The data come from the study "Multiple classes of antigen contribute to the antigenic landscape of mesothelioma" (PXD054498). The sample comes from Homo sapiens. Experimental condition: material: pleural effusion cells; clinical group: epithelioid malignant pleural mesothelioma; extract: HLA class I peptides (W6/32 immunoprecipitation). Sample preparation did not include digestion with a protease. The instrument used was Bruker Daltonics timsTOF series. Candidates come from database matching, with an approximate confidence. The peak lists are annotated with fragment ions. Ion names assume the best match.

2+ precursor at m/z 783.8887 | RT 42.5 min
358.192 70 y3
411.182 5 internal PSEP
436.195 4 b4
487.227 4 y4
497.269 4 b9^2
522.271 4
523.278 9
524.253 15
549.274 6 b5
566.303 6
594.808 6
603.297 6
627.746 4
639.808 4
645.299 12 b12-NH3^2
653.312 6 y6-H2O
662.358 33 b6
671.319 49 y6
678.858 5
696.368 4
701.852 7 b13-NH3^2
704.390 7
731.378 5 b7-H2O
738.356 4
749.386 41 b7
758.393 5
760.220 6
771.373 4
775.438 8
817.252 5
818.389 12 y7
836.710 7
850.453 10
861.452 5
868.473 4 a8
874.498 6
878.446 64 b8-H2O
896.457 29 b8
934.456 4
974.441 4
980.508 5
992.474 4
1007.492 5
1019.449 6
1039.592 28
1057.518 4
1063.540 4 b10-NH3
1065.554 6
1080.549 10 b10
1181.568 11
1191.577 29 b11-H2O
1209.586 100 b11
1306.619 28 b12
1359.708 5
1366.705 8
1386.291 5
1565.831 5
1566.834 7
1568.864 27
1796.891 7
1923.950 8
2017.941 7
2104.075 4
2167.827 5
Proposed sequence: SNPHLLSFPSEPLE
Reliability: 0.99
Formula: C71H107N17O23
Calculated mass: 1565.7726 Da
Mass error: -6.2 ppm
Matched intensity: 64%
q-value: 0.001
Precursor neutral mass: 1565.763 Da
Order not fixed by the main ion series: S1-H4, L13-E14